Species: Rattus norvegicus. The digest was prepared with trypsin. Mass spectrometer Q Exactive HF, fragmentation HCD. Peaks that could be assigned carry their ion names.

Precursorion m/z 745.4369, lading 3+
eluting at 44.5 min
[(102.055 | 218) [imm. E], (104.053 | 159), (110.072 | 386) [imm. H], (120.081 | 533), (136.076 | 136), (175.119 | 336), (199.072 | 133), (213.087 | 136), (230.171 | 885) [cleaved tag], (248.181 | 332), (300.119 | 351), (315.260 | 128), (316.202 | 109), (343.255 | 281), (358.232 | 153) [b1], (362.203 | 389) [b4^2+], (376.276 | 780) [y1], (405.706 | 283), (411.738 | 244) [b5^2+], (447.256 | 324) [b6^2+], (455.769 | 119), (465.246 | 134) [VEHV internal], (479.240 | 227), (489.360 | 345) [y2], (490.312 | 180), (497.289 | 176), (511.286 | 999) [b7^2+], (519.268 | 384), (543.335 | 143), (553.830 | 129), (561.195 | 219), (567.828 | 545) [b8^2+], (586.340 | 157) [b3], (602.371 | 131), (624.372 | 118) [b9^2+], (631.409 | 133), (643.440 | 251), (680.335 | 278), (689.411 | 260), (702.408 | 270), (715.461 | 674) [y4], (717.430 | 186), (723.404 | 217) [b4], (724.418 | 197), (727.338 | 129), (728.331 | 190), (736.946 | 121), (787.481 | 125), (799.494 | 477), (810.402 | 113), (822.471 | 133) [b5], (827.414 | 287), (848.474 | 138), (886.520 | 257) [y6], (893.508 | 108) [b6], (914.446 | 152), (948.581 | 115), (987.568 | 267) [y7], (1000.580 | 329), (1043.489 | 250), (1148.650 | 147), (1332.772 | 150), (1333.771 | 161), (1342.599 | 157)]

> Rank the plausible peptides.
(+229.16)-QVEHVAQLLTGNPELK(+229.16)
Match confidence: 99%

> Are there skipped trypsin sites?
Zero.

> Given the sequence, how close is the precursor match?
A theoretical m/z of 745.4351 puts the error at +2.4 ppm.

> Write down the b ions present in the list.
b1, b3, b4, b5, b6, b7, b8 and b9.

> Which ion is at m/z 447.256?
The identity of the m/z 447.256 peak is b6^2+: the first 6 residues (QVEHVA), charge 2+.